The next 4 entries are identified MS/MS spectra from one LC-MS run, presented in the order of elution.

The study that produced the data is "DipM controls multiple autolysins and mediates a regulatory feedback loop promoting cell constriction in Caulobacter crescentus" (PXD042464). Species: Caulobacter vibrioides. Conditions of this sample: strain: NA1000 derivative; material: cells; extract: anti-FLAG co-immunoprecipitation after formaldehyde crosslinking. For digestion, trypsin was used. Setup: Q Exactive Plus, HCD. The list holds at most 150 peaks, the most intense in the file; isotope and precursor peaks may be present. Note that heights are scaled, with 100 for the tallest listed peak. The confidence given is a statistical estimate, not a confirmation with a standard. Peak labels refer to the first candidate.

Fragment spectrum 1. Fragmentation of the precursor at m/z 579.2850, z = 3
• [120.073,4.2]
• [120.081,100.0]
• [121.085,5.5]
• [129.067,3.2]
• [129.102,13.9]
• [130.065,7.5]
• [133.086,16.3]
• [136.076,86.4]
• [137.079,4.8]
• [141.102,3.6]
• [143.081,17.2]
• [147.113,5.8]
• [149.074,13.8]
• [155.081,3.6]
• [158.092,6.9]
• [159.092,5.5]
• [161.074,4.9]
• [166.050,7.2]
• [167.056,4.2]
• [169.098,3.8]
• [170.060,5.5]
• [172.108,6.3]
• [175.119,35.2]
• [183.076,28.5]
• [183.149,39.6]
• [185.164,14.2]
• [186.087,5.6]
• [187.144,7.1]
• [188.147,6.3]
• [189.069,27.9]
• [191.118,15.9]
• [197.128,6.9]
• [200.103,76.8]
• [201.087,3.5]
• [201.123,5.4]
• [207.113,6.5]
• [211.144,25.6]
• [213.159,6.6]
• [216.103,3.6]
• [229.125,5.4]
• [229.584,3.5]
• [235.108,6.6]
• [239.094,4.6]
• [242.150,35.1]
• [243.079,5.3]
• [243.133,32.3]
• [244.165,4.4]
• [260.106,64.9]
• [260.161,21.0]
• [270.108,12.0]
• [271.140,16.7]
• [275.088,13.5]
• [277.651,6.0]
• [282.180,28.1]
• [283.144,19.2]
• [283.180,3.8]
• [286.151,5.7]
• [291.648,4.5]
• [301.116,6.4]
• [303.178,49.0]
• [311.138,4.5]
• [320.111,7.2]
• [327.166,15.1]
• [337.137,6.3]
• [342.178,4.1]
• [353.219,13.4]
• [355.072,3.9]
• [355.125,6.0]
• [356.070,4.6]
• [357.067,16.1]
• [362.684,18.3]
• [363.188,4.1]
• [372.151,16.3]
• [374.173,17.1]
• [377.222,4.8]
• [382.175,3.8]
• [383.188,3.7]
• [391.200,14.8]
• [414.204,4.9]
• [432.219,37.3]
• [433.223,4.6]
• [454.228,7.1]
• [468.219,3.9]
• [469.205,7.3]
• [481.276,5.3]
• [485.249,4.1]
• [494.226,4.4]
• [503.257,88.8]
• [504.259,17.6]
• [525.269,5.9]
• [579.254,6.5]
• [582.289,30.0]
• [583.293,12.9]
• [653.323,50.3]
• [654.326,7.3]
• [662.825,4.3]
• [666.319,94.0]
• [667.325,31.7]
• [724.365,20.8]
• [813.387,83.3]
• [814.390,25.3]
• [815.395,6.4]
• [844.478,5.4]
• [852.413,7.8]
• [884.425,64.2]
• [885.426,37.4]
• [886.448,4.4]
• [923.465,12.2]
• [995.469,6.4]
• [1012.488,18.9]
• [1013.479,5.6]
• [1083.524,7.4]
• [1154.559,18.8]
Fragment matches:
mz,ion
175.12,y1+
303.18,y3+
432.22,y4+
503.26,y5+
666.32,y6+
813.39,y7+
884.43,y8+
1012.49,y9+
1083.52,y10+
1154.56,y11+
200.10,b2+
372.15,b4+
469.21,b5+
582.29,b6+
653.32,b7+
724.37,b8+
852.41,b9+
923.47,b10+
158.09,y1-NH3+
286.15,y3-NH3+
414.20,y4-H2O+
485.25,y5-H2O+
995.47,y9-NH3+
183.08,b2-NH3+
355.13,b4-NH3+
172.11,a2+
129.07,GA internal
143.08,AA internal
183.15,PI-CO internal
186.09,QG internal
201.09,AE internal
207.11,YA-CO internal
211.14,PI internal
235.11,YA internal
270.11,GDP internal
271.14,AAQ internal
282.18,PIA internal
283.14,FY-CO internal
301.12,QGD internal
311.14,FY internal
342.18,AAQA internal
353.22,PIAA internal
382.18,AFY internal
481.28,PIAAQ internal
120.08,imm. F
136.08,imm. Y
121.09,imm. F isotope
137.08,imm. Y isotope
433.22,y4+ isotope
504.26,y5+ isotope
583.29,b6+ isotope
654.33,b7+ isotope
667.33,y6+ isotope
814.39,y7+ isotope
815.40,y7+ 2nd isotope
885.43,y8+ isotope
Assignment: AQGDPIAAQAFYAEGAR, probability 99%
Chemical formula: C76H114N22O25
Calculated monoisotopic mass: 1734.8325 Da
Mass error: +0.4 ppm
Share of listed intensity explained: 71%
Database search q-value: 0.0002
From protein: Soluble lytic murein transglycosylase SdpA (sdpA, A0A0H3C7P1)
Species: Caulobacter vibrioides

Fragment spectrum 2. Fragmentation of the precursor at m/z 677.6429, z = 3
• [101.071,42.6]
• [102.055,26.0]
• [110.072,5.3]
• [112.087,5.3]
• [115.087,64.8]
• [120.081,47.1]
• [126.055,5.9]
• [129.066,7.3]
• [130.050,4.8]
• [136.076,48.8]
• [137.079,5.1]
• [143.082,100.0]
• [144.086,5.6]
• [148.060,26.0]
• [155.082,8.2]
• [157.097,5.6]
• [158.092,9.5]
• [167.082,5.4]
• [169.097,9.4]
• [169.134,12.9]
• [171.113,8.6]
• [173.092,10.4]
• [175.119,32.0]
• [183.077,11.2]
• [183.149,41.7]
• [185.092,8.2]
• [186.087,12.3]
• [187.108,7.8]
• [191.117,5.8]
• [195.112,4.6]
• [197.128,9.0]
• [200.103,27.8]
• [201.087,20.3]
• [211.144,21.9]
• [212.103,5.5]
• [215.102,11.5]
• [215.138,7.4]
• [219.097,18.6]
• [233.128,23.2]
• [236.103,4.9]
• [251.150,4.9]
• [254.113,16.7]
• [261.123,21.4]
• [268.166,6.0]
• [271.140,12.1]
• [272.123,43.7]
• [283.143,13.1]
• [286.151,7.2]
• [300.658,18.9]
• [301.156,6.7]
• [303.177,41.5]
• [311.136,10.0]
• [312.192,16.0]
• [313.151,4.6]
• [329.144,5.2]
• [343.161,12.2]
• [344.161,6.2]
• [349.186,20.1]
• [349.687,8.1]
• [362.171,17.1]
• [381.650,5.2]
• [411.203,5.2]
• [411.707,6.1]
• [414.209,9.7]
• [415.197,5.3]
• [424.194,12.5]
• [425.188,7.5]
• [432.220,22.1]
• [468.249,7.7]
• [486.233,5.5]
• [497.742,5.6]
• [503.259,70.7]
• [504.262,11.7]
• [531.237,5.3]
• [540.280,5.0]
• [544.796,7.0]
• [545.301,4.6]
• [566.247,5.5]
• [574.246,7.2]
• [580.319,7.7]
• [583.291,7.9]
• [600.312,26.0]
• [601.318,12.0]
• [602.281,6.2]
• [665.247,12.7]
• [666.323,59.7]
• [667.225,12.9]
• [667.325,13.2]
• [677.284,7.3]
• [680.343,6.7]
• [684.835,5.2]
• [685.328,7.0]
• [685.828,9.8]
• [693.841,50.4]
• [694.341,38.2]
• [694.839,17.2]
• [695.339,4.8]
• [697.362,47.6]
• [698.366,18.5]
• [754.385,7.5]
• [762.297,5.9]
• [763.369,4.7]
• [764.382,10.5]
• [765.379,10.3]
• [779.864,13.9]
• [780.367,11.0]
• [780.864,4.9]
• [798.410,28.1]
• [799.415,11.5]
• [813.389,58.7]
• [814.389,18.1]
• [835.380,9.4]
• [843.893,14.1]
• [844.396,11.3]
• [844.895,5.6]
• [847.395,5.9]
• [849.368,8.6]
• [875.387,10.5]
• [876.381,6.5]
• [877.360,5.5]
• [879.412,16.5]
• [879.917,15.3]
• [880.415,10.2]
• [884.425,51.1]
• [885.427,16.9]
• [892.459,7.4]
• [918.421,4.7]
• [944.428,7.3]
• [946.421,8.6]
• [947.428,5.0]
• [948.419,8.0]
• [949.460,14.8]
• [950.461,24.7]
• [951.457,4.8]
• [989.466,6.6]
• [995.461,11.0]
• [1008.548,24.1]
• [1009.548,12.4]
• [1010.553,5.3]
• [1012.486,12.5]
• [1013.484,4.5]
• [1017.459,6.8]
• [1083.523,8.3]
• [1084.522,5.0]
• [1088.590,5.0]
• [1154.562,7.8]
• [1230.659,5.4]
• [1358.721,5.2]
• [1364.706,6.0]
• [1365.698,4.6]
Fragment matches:
mz,ion
175.12,y1+
303.18,y3+
432.22,y4+
503.26,y5+
666.32,y6+
813.39,y7+
884.43,y8+
1012.49,y9+
1083.52,y10+
1154.56,y11+
1364.71,y13+
143.08,b2+
272.12,b3+
343.16,b4+
667.23,b7+
877.36,b9+
158.09,y1-NH3+
286.15,y3-NH3+
414.21,y4-H2O+
415.20,y4-NH3+
486.23,y5-NH3+
995.46,y9-NH3+
497.74,y9-H2O++
254.11,b3-H2O+
115.09,a2+
849.37,a9+
129.07,GA internal
173.09,AE-CO internal
183.08,AE-H2O internal
183.15,PI-CO internal
186.09,QG internal
200.10,AQ internal
201.09,AE internal
211.14,PI internal
271.14,AAQ internal
283.14,FY-CO internal
311.14,FY internal
329.14,EAQ internal
101.07,imm. Q
102.06,imm. E
112.09,imm. R-NH3
120.08,imm. F
136.08,imm. Y
137.08,imm. Y isotope
144.09,b2+ isotope
344.16,b4+ isotope
504.26,y5+ isotope
667.33,y6+ isotope
814.39,y7+ isotope
885.43,y8+ isotope
1013.48,y9+ isotope
1084.52,y10+ isotope
1365.70,y13+ isotope
Assignment: AAEAQGDPIAAQAFYAEGAR with an aluminium ion in place of three protons (+23.958 Da); the site is not settled, probability 90%
From protein: Soluble lytic murein transglycosylase SdpA (sdpA, A0A0H3C7P1)
Species: Caulobacter vibrioides

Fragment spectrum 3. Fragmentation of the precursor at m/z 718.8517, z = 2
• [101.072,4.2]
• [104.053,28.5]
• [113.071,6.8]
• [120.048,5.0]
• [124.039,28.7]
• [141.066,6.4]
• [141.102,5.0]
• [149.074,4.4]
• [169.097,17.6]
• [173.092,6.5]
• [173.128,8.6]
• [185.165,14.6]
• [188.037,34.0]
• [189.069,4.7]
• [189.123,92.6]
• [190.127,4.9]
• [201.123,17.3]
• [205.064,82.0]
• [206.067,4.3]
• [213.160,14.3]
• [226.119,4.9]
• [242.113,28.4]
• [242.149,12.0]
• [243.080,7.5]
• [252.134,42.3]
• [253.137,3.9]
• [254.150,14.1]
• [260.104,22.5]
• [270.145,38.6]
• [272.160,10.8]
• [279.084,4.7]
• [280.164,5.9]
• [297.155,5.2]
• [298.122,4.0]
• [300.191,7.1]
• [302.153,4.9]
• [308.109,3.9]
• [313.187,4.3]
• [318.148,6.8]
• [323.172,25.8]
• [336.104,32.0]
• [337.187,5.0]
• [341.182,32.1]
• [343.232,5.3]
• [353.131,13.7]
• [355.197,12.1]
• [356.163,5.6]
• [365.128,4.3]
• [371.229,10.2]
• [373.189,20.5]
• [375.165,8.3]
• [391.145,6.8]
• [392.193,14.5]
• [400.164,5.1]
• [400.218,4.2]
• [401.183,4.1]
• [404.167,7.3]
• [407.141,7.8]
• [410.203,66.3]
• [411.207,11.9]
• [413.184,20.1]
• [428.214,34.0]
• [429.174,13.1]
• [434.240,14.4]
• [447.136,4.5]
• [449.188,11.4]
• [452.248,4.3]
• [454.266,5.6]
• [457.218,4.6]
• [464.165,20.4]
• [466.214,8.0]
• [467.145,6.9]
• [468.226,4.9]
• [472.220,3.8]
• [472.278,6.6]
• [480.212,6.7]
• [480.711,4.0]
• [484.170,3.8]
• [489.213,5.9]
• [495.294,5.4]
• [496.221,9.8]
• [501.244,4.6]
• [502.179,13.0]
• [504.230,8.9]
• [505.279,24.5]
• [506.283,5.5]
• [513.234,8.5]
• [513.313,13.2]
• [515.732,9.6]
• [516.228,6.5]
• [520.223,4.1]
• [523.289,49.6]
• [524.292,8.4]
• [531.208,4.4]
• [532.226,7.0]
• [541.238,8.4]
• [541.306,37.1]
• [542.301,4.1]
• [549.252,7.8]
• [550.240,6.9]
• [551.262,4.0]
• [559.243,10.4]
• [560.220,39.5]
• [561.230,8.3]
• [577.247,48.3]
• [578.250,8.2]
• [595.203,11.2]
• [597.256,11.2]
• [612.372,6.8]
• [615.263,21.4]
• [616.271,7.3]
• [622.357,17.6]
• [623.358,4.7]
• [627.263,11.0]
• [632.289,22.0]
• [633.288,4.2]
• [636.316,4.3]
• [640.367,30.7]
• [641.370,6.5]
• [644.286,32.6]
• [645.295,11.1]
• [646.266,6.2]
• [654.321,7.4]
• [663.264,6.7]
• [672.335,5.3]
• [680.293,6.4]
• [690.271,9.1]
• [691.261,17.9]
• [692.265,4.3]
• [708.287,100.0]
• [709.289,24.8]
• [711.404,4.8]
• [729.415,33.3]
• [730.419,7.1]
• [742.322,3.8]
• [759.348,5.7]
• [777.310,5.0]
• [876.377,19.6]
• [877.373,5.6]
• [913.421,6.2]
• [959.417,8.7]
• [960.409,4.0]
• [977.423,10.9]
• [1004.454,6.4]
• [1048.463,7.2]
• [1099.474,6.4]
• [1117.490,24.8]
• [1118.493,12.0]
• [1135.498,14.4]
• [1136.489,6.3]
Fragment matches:
mz,ion
189.12,y2+
729.42,y8+
205.06,b2+
336.10,b3+
464.17,b4+
577.25,b5+
708.29,b6+
876.38,b8+
977.42,b9+
1048.46,b10+
1135.50,b11+
371.23,y4-H2O+
711.40,y8-H2O+
141.07,b2-CH4SO+
400.16,b4-CH4SO+
447.14,b4-NH3+
560.22,b5-NH3+
644.29,b6-CH4SO+
690.27,b6-H2O+
691.26,b6-NH3+
913.42,b9-CH4SO+
959.42,b9-H2O+
1117.49,b11-H2O+
308.11,a3+
549.25,a5+
680.29,a6+
252.13,PAT-H2O internal
254.15,ASL-H2O internal
270.15,PAT internal
272.16,ASL internal
300.19,SLV internal
341.18,PATA internal
373.19,MQL internal
401.18,MPAT internal
407.14,M(+15.99)MQ internal
428.21,PATAS internal
504.23,MQLM internal
520.22,M(+15.99)MQL internal
101.07,imm. Q
104.05,imm. M
190.13,y2+ isotope
206.07,b2+ isotope
253.14,PAT-H2O internal isotope
578.25,b5+ isotope
645.30,b6-CH4SO+ isotope
692.27,b6-NH3+ isotope
709.29,b6+ isotope
730.42,y8+ isotope
877.37,b8+ isotope
1118.49,b11-H2O+ isotope
Assignment: GM(+15.99)MQLMPATASLVA, probability 95%
Chemical formula: C60H105N15O19S3
Calculated monoisotopic mass: 1435.6873 Da
Mass error: +1.1 ppm
Share of listed intensity explained: 48%
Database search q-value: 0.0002
From protein: Soluble lytic murein transglycosylase SdpA (sdpA, A0A0H3C7P1)
Species: Caulobacter vibrioides

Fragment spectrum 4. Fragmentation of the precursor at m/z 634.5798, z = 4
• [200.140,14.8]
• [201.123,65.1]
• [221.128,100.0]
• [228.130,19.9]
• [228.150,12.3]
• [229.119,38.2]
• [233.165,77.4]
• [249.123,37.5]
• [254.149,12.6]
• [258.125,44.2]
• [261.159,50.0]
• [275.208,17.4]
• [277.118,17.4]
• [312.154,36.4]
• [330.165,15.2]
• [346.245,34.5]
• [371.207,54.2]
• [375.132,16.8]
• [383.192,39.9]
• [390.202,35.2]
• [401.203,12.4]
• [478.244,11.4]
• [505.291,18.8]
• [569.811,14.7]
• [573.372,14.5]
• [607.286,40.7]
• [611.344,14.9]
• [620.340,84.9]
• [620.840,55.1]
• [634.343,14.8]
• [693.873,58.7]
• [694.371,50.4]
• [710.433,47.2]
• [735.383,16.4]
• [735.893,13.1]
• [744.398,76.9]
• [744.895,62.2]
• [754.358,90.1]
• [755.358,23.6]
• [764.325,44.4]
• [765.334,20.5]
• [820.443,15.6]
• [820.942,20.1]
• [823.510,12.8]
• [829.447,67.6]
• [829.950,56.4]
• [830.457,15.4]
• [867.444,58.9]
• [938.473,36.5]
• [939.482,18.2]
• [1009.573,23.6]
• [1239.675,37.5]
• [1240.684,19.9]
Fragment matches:
mz,ion
275.21,y2+
346.25,y3+
573.37,y5+
710.43,y6+
823.51,y7+
1009.57,y9+
505.29,y9++
569.81,y10++
1239.68,y11+
620.34,y11++
693.87,y12++
744.40,y13++
829.45,y15++
261.16,b2+
390.20,b3+
764.33,b6+
611.34,y11-H2O++
735.38,y13-H2O++
820.44,y15-H2O++
820.94,y15-NH3++
233.17,a2+
200.14,AK internal
221.13,TF-CO internal
249.12,TF internal
277.12,FE internal
375.13,MEN internal
620.84,y11++ isotope
694.37,y12++ isotope
744.90,y13++ isotope
765.33,b6+ isotope
829.95,y15++ isotope
830.46,y15++ 2nd isotope
1240.68,y11+ isotope
Assignment: LFEMENIGLTFTEDALHQVAKK isolated at M+1, probability 99%
Chemical formula: C114H180N28O35S
Calculated monoisotopic mass: 2533.2887 Da
Share of listed intensity explained: 66%
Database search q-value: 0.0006
From protein: ATP-dependent Clp protease ATP-binding subunit ClpX (clpX, B8GX14)
Species: Caulobacter vibrioides